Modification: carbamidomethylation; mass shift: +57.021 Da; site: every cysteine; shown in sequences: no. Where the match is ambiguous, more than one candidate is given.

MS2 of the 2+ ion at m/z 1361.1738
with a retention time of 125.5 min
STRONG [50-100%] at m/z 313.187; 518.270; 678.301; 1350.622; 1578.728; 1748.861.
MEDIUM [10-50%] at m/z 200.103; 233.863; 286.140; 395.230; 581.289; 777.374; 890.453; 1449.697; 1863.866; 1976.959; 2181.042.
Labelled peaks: y5 518.270, y6 +C 678.301, y7 +V 777.374, y8 +L 890.453, y12 1350.622, y13 +V 1449.697, y14 +E 1578.728, y16 +GI 1748.861, y17 +D 1863.866, y18 +L 1976.959, y20 +GF 2181.042, b2 +QA 200.103, b3 +I 313.187, b4-NH3 395.230, b6-NH3 581.289, VEG internal 286.140
Match: QAIVEGFLDGIEVSCNVLVCGGQTR, probability 99%
Elemental formula: C115H189N33O39S2
Theoretical neutral mass: 2720.3262 Da
Error: +2.5 ppm
Protein match: ATP-dependent carboxylate-amine ligase domain protein, ATP-grasp (Pden_3552, A1B7X8)
Neutral mass: 2720.333 Da
Order taken from the database: Q1-A2, V4-E5, G6-F7, G10-I11, S14-V17, G21-R25

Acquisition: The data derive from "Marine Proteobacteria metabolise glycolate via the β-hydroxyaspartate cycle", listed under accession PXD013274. Sample origin: Paracoccus denitrificans PD1222. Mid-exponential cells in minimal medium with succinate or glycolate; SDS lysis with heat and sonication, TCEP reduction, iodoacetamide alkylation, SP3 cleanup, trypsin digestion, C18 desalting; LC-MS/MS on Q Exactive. Experimental condition: strain: PD1222; material: cells; time: mid-exponential phase; extract: SDS lysate, tryptic peptides (SP3). Peptides were produced with trypsin as the protease. The peptides were measured on Q Exactive.